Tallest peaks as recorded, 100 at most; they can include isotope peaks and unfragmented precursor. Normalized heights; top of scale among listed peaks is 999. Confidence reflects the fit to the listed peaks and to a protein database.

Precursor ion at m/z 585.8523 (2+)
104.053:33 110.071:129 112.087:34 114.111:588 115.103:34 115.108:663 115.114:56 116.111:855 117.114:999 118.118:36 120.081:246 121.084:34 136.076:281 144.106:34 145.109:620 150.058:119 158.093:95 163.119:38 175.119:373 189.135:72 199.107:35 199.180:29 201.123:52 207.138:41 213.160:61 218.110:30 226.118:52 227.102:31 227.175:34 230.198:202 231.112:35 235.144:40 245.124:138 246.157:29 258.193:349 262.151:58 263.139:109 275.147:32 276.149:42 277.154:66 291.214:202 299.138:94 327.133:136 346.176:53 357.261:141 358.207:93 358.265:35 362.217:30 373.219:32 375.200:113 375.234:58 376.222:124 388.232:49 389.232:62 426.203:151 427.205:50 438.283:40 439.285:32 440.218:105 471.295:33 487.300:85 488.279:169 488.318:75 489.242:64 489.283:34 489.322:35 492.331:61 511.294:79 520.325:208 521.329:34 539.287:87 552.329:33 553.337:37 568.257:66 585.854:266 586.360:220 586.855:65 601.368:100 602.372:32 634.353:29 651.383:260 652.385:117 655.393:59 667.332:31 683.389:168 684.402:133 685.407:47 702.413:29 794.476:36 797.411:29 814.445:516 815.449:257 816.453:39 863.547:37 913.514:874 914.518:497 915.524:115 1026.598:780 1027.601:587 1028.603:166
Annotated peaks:
y1 +R: 175.119
y2 +S: 262.151
y3 +L: 375.234
y4 +I: 488.318
y5 +Y: 651.383
y6 +Y: 814.445
y7 +V: 913.514
b1 +[iTRAQ4plex]-I: 258.193
b2 +V: 357.261
b3 +Y: 520.325
b4 +Y: 683.389
y1-17: 158.093
y2-17: 245.124
y3-17: 358.207
y4-17: 471.295
y5-17: 634.353
a1: 230.198
a3: 492.331
a4: 655.393
precursor^2: 585.854
IL-28 internal: 199.180
LS internal: 201.123
IL internal: 227.175
VY-28 internal: 235.144
VY internal: 263.139
YI internal: 277.154
YY-28 internal: 299.138
YY internal: 327.133
VYY internal: 426.203
YYI internal: 440.218
VYYI internal: 539.287
immonium R-17: 112.087
immonium Y: 136.076
cleaved tag: 145.109
reporter: 114.111
reporter: 115.103
reporter: 115.108
reporter: 115.114
reporter: 116.111
reporter: 117.114
reporter 13C: 118.118
b2 13C: 358.265
VYY internal 13C: 427.205
y4 13C: 489.322
b3 13C: 521.329
precursor^2 13C: 586.360
y5 13C: 652.385
y6 13C: 815.449
y6 13C2: 816.453
y7 13C: 914.518
y7 13C2: 915.524
Ranking:
* [iTRAQ4plex]-IVYYILSR | 99%
Matched intensity: 70%; Backbone bonds with an ion: 7 of 7; Source protein: Anoctamin-5 (Ano5, Q75UR0); Protein positions: 208-215

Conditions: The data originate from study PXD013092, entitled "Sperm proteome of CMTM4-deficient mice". Source organism: Mus musculus. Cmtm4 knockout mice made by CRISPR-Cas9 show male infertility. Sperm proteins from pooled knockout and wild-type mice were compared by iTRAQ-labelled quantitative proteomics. Sample details: material: sperm; itraq mix: Cmtm4 knockout and wild type. Cleaved with trypsin. Instrument for these spectra: Q Exactive.